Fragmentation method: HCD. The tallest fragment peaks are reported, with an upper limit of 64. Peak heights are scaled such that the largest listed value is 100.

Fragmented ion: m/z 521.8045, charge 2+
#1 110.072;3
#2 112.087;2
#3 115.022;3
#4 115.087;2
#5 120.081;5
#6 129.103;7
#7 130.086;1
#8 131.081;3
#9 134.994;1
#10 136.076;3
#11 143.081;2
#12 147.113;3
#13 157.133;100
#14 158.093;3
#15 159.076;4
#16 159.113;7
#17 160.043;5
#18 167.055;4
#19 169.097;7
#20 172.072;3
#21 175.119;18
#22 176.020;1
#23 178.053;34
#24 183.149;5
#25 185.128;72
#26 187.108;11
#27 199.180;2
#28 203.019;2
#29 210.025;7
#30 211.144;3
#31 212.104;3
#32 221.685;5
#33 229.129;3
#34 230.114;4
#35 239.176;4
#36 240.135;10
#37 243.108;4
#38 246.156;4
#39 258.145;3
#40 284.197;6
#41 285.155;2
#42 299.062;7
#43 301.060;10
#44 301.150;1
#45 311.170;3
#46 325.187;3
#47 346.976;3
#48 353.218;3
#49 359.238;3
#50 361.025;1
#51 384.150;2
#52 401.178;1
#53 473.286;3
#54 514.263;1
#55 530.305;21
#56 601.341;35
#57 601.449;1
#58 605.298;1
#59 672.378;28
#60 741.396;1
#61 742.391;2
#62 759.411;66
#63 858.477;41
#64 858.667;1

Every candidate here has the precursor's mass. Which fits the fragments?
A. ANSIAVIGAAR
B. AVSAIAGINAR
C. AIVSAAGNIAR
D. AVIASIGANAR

C, peptide AIVSAAGNIAR.

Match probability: 99%
Ion assignments: 112.087 (imm. R-NH3) | 115.087 (int AA-CO) | 131.081 (int SA-CO) | 143.081 (int AA) | 157.133 (a(2)) | 158.093 (y(1)-NH3) | 159.076 (int SA) | 159.113 (int VS-CO) | 169.097 (int VS-H2O) | 172.072 (int GN) | 175.119 (y(1)) | 185.128 (b(2)) | 187.108 (int VS) | 212.104 (int SAA-H2O) | 229.129 (y(2)-NH3) | 230.114 (int SAA) | 240.135 (int VSA-H2O) | 243.108 (int AGN) | 246.156 (y(2)) | 258.145 (int VSA) | 284.197 (b(3)) | 285.155 (int GNI) | 353.218 (b(4)-H2O) | 359.238 (y(3)) | 473.286 (y(4)) | 530.305 (y(5)) | 601.341 (y(6)) | 672.378 (y(7)) | 741.396 (y(8)-H2O) | 742.391 (y(8)-NH3) | 759.411 (y(8)) | 858.477 (y(9))